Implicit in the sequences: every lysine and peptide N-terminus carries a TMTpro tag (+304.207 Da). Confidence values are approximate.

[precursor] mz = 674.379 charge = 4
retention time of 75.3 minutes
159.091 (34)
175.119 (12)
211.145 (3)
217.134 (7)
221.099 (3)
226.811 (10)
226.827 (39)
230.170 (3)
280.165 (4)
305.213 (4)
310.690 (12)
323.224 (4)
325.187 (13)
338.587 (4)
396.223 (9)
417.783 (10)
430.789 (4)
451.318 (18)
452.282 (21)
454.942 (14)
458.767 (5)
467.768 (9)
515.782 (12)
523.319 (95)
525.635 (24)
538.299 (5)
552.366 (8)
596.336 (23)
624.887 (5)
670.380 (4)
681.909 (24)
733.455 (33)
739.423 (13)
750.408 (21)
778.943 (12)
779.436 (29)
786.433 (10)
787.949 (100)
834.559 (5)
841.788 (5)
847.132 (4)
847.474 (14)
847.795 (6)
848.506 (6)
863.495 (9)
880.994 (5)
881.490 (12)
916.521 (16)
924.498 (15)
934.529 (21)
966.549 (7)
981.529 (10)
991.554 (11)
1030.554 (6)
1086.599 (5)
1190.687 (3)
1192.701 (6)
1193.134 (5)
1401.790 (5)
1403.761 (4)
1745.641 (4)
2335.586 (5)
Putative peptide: FAPLNSWPDNVSLDKARR, 99%
Intensity explained: 63%
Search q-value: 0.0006
Assignments: 159.09 [immonium W], 175.12 [y_1], 211.15 [int(PL)], 305.21 [intact tag], 325.19 [int(PLN)], 396.22 [int(APLN)], 417.78 [y_4^2+], 452.28 [b_1], 454.94 [y_9^3+], 523.32 [b_2], 525.64 [y_11^3+], 624.89 [y_8^2+], 681.91 [y_9^2+], 733.46 [b_4], 739.42 [y_10^2+], 778.94 [y_11-18^2+], 779.44 [y_11-17^2+], 787.95 [y_11^2+], 834.56 [y_4], 880.99 [y_12^2+], 916.52 [b_6-18], 924.50 [y_13^2+], 934.53 [b_6], 981.53 [y_14^2+], 1086.60 [y_16^2+]

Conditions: The proteins were cleaved with trypsin. The peptides were measured on Orbitrap Fusion Lumos.